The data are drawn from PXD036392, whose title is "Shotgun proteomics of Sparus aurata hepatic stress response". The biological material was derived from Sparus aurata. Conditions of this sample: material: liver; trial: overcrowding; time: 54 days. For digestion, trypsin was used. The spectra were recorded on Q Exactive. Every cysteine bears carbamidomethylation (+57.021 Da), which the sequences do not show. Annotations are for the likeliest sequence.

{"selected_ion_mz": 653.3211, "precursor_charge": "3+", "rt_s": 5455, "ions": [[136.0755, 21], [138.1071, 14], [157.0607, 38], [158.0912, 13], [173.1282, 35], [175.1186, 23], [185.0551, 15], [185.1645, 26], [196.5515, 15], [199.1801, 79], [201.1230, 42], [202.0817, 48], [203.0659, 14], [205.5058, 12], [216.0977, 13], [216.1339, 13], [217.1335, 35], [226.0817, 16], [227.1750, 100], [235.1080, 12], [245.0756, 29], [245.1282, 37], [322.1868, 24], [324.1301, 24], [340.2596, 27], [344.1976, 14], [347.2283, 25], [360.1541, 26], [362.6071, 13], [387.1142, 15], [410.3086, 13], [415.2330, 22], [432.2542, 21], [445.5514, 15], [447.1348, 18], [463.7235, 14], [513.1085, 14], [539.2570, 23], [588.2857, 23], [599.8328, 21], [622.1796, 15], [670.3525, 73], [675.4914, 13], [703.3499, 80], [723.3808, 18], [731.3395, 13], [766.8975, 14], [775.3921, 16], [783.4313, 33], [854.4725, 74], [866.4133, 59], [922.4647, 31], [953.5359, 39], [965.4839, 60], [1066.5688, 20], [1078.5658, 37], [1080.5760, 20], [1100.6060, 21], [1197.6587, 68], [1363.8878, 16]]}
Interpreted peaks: 347.23 y3+ +SKL, 670.35 y6+ +HAD, 783.43 y7+ +I, 854.47 y8+ +A, 953.54 y9+ +V, 1100.61 y10+ +F, 1197.66 y11+ +P, 201.12 b2+ +IS, 173.13 a2+, 322.19 internal-AIH, 324.13 internal-HAD, 344.20 internal-PFV, 360.15 internal-DPF, 415.23 internal-PFVA, 447.13 internal-SDED
Proposed sequence: ISNSDEDPFVAIHADSKL (probable)
Modified residues: none
Molecular formula: C85H132N22O31
Theoretical neutral mass: 1956.9429 Da
Precursor error: -0.7 ppm
Matched intensity: 31%
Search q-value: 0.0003
Neutral mass: 1956.941 Da
Residues the ladder does not order: I1-S2, N3-D7, H13-D15, S16-L18